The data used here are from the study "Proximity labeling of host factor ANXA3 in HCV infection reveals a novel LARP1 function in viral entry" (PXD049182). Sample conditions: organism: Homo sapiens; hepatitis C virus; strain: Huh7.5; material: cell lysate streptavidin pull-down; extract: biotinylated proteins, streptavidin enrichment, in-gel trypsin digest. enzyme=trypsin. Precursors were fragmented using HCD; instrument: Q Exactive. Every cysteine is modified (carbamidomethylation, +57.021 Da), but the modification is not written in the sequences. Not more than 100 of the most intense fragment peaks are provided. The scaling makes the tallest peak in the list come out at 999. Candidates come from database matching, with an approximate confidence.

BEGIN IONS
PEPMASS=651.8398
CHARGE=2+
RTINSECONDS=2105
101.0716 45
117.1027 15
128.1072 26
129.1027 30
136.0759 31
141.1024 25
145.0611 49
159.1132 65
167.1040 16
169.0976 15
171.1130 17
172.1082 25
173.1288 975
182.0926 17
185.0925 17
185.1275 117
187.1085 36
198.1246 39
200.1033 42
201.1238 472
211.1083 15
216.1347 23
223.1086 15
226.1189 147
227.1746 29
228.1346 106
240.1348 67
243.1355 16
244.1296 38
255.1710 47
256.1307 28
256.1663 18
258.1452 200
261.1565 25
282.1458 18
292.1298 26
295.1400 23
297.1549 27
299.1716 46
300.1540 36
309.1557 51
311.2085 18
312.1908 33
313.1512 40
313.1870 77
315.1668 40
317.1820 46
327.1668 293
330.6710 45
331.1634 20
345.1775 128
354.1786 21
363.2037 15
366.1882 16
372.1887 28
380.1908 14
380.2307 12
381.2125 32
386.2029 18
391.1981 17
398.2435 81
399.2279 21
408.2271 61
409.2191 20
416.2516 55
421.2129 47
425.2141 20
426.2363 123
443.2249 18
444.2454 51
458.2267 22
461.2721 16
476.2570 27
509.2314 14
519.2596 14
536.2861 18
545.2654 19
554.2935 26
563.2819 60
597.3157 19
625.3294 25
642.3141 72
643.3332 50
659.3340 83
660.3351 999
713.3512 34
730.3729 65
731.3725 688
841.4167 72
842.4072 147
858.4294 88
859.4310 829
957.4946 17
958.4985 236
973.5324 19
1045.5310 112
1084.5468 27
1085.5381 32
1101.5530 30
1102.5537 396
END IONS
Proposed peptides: no peptide assigned
Observed mass: 1301.665 Da